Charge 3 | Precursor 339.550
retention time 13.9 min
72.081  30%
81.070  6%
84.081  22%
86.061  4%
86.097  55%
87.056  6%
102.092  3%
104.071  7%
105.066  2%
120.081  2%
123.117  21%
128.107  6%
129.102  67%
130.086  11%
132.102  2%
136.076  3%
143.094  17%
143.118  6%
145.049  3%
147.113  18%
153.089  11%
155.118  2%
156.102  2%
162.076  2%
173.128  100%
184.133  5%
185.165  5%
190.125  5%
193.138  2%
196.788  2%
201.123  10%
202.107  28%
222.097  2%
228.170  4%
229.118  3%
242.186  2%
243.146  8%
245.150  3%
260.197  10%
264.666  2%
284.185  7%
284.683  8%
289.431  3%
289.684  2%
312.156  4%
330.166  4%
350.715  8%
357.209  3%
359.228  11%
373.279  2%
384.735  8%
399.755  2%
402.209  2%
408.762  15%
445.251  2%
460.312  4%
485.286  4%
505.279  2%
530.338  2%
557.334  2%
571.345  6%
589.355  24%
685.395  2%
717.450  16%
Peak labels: 147.113 y1 +K, 260.197 y2 +L, 373.279 y3 +I, 460.312 y4 +S, 357.209 b3 +KEV, 557.334 b5 +LS, 129.102 y1-18, 130.086 y1-17, 242.186 y2-18, 72.081 Imm-V, 84.081 Imm-K-17, 86.097 Imm-L/I
Best match: KEVLSSILK (0.95)
PTMs: none
Share of listed intensity explained: 35%
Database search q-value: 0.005
Source protein: Protein virilizer homolog (VIRMA, Q69YN4)
Species: Homo sapiens
Observed mass: 1015.628 Da
Residues the ladder does not order: K1-V3, L4-S5

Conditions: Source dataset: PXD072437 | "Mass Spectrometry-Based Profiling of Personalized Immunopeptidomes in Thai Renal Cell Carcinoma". The biological source of the sample is Homo sapiens. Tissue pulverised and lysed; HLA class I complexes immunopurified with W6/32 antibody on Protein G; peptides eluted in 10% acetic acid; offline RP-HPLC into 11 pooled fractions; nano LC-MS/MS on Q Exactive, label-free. Experimental condition: material: kidney tumour tissue; clinical group: renal cell carcinoma; extract: HLA class I immunopeptides (W6/32 immunoprecipitation); fraction: 2. The peptides were analyzed without enzymatic digestion. The spectra were recorded on Q Exactive HF.